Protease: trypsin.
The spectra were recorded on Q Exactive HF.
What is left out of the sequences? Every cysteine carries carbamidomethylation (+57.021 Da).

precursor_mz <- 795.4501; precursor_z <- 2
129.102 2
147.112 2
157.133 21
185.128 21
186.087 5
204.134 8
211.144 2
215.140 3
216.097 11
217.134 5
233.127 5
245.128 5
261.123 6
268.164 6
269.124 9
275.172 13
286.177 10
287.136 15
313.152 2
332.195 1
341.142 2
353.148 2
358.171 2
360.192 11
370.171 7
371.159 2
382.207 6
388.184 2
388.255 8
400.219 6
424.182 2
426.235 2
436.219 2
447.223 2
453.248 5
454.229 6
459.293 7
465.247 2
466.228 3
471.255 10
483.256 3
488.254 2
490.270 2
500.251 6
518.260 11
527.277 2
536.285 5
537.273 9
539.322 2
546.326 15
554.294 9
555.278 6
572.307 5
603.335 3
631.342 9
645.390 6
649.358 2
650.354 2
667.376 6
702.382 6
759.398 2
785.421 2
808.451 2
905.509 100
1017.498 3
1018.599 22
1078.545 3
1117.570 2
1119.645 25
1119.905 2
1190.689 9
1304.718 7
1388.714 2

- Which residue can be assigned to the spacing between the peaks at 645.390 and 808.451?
  The gap is 163.061, which matches tyrosine (Y), residue mass 163.063.

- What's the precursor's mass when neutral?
  1588.886 Da; that is (m/z − 1.00728) times 2.

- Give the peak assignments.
  147.112 [y1] | 204.134 [y2] | 275.172 [y3] | 388.255 [y4] | 459.293 [y5] | 546.326 [y6] | 645.390 [y7] | 808.451 [y8] | 905.509 [y9] | 1018.599 [y10] | 1119.645 [y11] | 1190.689 [y12] | 1304.718 [y13] | 185.128 [b2] | 286.177 [b3] | 400.219 [b4] | 471.255 [b5] | 572.307 [b6] | 129.102 [y1-H2O] | 268.164 [b3-H2O] | 382.207 [b4-H2O] | 453.248 [b5-H2O] | 454.229 [b5-NH3] | 554.294 [b6-H2O] | 555.278 [b6-NH3] | 667.376 [b7-H2O] | 157.133 [a2] | 186.087 [int. NA] | 211.144 [int. LP] | 215.140 [int. LT] | 216.097 [int. TN] | 233.127 [int. PY-CO] | 261.123 [int. PY] | 269.124 [int. TNA-H2O] | 287.136 [int. TNA] | 360.192 [int. PYV] | 388.184 [int. TNAT] | 447.223 [int. PYVS] | 518.260 [int. PYVSA] | 631.342 [int. PYVSAI]

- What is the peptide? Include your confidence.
  ALTNATLPYVSAIAGK, probability 99%

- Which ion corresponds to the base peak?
  Peak m/z 905.509 -> y9: the last 9 residues (PYVSAIAGK), charge 1+.